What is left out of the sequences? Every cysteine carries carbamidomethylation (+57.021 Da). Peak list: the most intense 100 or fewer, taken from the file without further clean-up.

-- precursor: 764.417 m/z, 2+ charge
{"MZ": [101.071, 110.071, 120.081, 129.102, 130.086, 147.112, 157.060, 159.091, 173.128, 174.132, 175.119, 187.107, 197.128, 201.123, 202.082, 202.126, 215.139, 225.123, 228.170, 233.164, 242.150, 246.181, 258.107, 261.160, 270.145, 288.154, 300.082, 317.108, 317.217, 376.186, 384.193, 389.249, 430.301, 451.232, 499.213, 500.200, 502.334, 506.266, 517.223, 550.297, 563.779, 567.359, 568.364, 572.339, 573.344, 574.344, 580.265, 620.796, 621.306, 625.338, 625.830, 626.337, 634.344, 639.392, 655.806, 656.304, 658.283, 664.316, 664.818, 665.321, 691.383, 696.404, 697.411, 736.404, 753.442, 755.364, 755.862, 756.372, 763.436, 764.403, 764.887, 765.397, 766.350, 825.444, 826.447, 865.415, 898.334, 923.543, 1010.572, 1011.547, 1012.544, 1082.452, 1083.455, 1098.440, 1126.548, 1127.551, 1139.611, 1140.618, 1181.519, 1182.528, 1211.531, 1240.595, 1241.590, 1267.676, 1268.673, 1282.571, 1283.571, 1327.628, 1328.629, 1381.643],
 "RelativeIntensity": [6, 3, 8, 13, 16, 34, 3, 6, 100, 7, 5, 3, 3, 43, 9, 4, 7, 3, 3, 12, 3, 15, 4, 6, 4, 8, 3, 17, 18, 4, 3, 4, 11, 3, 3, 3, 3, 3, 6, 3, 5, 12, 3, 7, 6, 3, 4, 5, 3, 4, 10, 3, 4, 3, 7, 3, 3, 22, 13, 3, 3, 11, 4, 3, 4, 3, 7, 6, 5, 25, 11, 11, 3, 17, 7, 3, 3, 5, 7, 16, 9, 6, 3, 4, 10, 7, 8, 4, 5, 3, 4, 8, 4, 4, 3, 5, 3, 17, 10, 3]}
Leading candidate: FLQESGLNHITIR 90%
PTMs: none; Bond coverage: 9 of 12; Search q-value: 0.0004; Stretches of unproven order: F1-L2, G6-L7, T11-I12
Marked peaks:
  175.12 y(1)+
  389.25 y(3)+
  502.33 y(4)+
  639.39 y(5)+
  753.44 y(6)+
  923.54 y(8)+
  1010.57 y(9)+
  1139.61 y(10)+
  1267.68 y(11)+
  634.34 y(11)++
  261.16 b(2)+
  736.40 y(6)-NH3+
  625.34 y(11)-H2O++
  625.83 y(11)-NH3++
  233.16 a(2)+
  101.07 immonium Q
  110.07 immonium H
  120.08 immonium F
  626.34 y(11)-NH3++ 13C
  1140.62 y(10)+ 13C
  1268.67 y(11)+ 13C
Looks chimeric with: SLSNDWEEHLAVK/2 at m/z 764.38, with y(1)+ 147.11, b(2)+ 201.12, y(2)+ 246.18, b(3)+ 288.15, y(3)+ 317.22, y(4)+ 430.30, b(5)+ 517.22, y(5)+ 567.36, y(6)+ 696.40, y(7)+ 825.44, b(9)+ 1098.44, y(9)+ 1126.55, b(10)+ 1211.53, y(10)+ 1240.60, b(11)+ 1282.57, y(11)+ 1327.63, b(12)+ 1381.64

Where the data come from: Taxon: Arabidopsis thaliana. Sample conditions: material: anthers; time: flower stage 12-15; genotype: QQS overexpression (35S:QQS-Flag); extract: anti-FLAG immunoprecipitation. Protease for the digest: trypsin. Mass spectrometer: LTQ. Fragmentation method: HCD.